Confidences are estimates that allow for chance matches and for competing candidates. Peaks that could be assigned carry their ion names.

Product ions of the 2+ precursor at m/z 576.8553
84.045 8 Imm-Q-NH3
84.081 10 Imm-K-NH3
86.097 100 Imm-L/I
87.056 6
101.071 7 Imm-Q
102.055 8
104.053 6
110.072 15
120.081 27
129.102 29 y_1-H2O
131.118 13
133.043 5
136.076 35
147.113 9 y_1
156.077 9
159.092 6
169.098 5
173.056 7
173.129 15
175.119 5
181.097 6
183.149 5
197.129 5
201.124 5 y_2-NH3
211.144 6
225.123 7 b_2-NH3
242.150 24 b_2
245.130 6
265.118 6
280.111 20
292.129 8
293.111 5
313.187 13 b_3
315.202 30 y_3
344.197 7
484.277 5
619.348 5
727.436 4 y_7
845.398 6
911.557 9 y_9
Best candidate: IQAILDAIPAK
Probability correct: 99%
Mods: none; Calculated monoisotopic mass: 1151.6914 Da; Mass error: +4.0 ppm; Share of listed intensity explained: 50%; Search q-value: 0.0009; Taxon: Nematostella vectensis; Precursor neutral mass: 1151.696 Da; Termini: one end was not made by the enzyme; Residues whose order the peaks leave open: I1-Q2, L5-I8, P9-A10

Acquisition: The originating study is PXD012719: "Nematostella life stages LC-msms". Organism: Nematostella vectensis. Proteins were proteolysed with trypsin. Instrument and fragmentation method: Q Exactive, HCD.